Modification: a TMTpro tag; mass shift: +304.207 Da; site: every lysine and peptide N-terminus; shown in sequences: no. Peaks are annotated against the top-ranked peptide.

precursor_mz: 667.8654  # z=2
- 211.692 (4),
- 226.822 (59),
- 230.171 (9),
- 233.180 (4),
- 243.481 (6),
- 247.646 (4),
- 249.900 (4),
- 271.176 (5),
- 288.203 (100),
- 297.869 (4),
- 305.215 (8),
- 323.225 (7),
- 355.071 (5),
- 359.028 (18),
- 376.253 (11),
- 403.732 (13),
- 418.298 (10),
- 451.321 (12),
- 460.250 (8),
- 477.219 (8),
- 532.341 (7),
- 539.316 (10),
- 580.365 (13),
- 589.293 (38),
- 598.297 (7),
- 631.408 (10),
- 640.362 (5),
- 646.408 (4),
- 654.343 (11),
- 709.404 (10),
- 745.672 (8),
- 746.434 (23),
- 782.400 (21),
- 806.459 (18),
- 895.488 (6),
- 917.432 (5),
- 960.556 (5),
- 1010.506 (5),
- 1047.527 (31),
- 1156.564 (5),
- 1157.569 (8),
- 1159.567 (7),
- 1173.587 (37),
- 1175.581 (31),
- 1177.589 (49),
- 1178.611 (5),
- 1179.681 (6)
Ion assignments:
y2	288.203
y4	460.250
y5	589.293
y8	917.432
b1	418.298
b2	532.341
b3	631.408
b4	746.434
b7	1047.527
y2-NH3	271.176
tag ion	305.215
Plausible peptides: {"LNVDEGDLR": 0.99}
Formula: C50[13C]7H96N14[15N]2O20 | Calculated mass: 1333.7162 Da | Share of listed intensity explained: 36% | Cleavages seen: 6 of 8 | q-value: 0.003 | Protein: Putative GTP cyclohydrolase, riboflavin biosynthesis (Bd1533, Q6MMU0) | Species: Bdellovibrio bacteriovorus

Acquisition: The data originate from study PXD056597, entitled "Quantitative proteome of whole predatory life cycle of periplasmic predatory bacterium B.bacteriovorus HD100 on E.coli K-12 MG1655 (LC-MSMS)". The sample was sourced from Bdellovibrio bacteriovorus HD100. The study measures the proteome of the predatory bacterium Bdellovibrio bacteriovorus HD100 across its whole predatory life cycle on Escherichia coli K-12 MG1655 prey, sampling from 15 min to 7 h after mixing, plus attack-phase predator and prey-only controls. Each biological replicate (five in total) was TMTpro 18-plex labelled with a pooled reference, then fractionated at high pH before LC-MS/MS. Conditions of this sample: strain: HD100 and K-12 MG1655; material: cell pellet; genotype: wild type; medium: Ca/HEPES buffer. Digestion protease: trypsin. The mass spectrometer was Orbitrap Fusion Lumos.